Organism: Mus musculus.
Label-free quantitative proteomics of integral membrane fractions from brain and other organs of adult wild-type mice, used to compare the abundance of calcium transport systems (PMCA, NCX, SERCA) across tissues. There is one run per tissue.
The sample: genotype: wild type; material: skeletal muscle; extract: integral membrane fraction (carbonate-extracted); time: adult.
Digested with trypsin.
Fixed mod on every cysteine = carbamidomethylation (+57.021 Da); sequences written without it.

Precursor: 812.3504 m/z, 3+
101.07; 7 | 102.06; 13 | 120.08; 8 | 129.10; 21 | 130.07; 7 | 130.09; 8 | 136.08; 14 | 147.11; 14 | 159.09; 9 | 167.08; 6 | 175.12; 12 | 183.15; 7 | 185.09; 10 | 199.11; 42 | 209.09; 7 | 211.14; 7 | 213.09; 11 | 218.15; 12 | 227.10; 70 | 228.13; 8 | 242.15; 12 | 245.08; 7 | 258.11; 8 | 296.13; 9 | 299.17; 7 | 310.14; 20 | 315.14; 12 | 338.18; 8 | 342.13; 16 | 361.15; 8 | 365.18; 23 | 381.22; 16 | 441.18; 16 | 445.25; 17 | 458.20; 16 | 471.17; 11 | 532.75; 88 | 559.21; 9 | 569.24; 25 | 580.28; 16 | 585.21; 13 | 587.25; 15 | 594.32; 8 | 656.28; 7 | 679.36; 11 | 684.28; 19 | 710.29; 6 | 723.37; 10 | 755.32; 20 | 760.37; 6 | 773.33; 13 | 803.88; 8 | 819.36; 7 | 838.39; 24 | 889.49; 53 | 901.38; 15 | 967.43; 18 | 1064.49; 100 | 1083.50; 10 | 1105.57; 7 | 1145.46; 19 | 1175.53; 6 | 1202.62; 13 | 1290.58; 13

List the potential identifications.
EPTMQWQEDPEPEDENVYAK - 99%

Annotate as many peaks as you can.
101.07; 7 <Imm-Q> | 102.06; 13 <a1+> | 120.08; 8 <?> | 129.10; 21 <y1-H2O+> | 130.07; 7 <?> | 130.09; 8 <y1-NH3+> | 136.08; 14 <Imm-Y> | 147.11; 14 <y1+> | 159.09; 9 <Imm-W> | 167.08; 6 <?> | 175.12; 12 <?> | 183.15; 7 <?> | 185.09; 10 <int. DP-CO> | 199.11; 42 <a2+> | 209.09; 7 <b2-H2O+> | 211.14; 7 <?> | 213.09; 11 <int. DP> | 218.15; 12 <y2+> | 227.10; 70 <b2+> | 228.13; 8 <?> | 242.15; 12 <?> | 245.08; 7 <int. ED> | 258.11; 8 <int. QE> | 296.13; 9 <?> | 299.17; 7 <?> | 310.14; 20 <b3-H2O+> | 315.14; 12 <int. QW> | 338.18; 8 <?> | 342.13; 16 <int. EDP> | 361.15; 8 <int. TMQ> | 365.18; 23 <?> | 381.22; 16 <y3+> | 441.18; 16 <b4-H2O+> | 445.25; 17 <?> | 458.20; 16 <int. PTMQ> | 471.17; 11 <int. EDPE> | 532.75; 88 <y9++> | 559.21; 9 <int. WQED> | 569.24; 25 <b5-H2O+> | 580.28; 16 <?> | 585.21; 13 <int. PEDEN> | 587.25; 15 <b5+> | 594.32; 8 <y5+> | 656.28; 7 <?> | 679.36; 11 <?> | 684.28; 19 <int. PEDENV> | 710.29; 6 <?> | 723.37; 10 <y6+> | 755.32; 20 <b6-H2O+> | 760.37; 6 <?> | 773.33; 13 <b6+> | 803.88; 8 <?> | 819.36; 7 <?> | 838.39; 24 <y7+> | 889.49; 53 <?> | 901.38; 15 <b7+> | 967.43; 18 <y8+> | 1064.49; 100 <y9+> | 1083.50; 10 <?> | 1105.57; 7 <?> | 1145.46; 19 <b9+> | 1175.53; 6 <y10-H2O+> | 1202.62; 13 <?> | 1290.58; 13 <y11+>
Probably mixed in: LQETLSSTEEDPSEPLVQNYR (3+), giving y1+ 175.12, b2+ 242.15, y2+ 338.18, y4+ 580.28, y5+ 679.36, y7+ 889.49, y10+ 1202.62